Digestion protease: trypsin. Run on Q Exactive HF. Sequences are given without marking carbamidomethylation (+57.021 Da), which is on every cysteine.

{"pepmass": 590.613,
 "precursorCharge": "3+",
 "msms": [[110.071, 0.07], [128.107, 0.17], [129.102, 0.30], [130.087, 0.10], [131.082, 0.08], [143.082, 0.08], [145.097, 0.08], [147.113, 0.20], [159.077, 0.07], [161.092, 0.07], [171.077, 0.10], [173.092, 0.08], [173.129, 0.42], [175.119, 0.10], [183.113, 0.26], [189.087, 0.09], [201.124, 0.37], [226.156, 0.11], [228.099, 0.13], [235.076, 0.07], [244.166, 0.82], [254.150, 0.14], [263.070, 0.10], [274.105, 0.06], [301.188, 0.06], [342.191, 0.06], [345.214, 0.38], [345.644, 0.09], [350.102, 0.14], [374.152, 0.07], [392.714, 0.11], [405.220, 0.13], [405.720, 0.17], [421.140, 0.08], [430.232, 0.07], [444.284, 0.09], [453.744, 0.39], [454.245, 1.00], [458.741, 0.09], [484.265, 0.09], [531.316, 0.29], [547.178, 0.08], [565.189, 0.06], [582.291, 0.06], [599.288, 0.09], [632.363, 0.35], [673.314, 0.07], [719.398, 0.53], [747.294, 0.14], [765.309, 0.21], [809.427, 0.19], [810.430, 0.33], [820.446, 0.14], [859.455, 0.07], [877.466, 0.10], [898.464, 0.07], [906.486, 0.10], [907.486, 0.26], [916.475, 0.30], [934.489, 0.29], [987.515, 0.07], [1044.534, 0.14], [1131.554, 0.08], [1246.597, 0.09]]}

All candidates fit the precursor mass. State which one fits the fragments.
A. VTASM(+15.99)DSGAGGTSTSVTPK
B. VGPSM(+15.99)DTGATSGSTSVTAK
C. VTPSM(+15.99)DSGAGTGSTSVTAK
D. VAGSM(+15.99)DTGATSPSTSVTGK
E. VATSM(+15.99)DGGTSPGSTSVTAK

Chosen: A (VTASM(+15.99)DSGAGGTSTSVTPK). Matched b and y ions per candidate: 12 for A, 2 for B, 2 for C, 1 for D and 2 for E.

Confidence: 0.99
Peak assignments: y1 = 147.113 | y2 = 244.166 | y3 = 345.214 | y4 = 444.284 | y5 = 531.316 | y6 = 632.363 | y7 = 719.398 | y8 = 820.446 | y9 = 877.466 | y10 = 934.489 | b2 = 201.124 | b8 = 765.309 | y1-H2O = 129.102 | y1-NH3 = 130.087 | y2-H2O = 226.156 | y9-H2O = 859.455 | y9-H2O(2+) = 430.232 | y10-H2O = 916.475 | y10-H2O(2+) = 458.741 | y11-H2O = 987.515 | y12-H2O = 1044.534 | y14-H2O = 1246.597 | b2-H2O = 183.113 | b3-H2O = 254.150 | b8-H2O = 747.294 | a2 = 173.129 | int(AS-CO) = 131.082 | int(TA-CO) = 145.097 | int(AS) = 159.077 | int(TS-CO) = 161.092 | int(TS-H2O) = 171.077 | int(TA) = 173.092 | int(TS) = 189.087 | int(SM(+15.99)) = 235.076 | int(M(+15.99)D) = 263.070 | int(SM(+15.99)D) = 350.102 | int(ASM(+15.99)D) = 421.140